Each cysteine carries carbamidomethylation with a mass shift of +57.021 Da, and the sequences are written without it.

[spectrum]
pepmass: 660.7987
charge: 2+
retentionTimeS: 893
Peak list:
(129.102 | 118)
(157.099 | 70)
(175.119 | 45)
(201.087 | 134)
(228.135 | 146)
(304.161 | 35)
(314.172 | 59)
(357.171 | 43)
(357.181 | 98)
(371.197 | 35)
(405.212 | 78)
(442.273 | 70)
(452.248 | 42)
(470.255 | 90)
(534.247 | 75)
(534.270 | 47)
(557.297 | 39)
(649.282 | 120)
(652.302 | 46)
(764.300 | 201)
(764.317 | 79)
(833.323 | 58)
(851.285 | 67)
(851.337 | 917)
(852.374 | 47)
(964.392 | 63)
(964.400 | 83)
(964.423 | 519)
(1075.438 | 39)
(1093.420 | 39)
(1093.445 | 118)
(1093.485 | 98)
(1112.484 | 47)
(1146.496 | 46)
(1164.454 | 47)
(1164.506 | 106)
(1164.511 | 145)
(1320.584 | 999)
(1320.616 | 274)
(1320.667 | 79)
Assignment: GVAELSDDETER, probability 99%
Modifications: none
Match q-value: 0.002
Order taken from the database: G1-V2
Fragment ions: p+ (1320.58), y7+ (851.34), y8+ (964.42), y6+ (764.30), b3+ (228.14), internal AE (201.09), y5+ (649.28), a2+ (129.10), y9+ (1093.45), y10+ (1164.51), b4+ (357.18), b5+ (470.26), y3+ (405.21), y4+ (534.25), b2+ (157.10), a5+ (442.27), internal AEL (314.17), y7-H2O+ (833.32), p-NH3++ (652.30), b11+ (1146.50), y1+ (175.12), b5-H2O+ (452.25), y9-H2O+ (1075.44), b6+ (557.30), y2+ (304.16)

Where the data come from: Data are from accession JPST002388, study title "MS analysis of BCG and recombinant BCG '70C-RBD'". The sample: organism: Mycobacterium bovis BCG; medium: Sauton medium; extract: SDS-PAGE gel band, in-gel trypsin digest. Protease used: trypsin. The data come from TripleTOF 5600.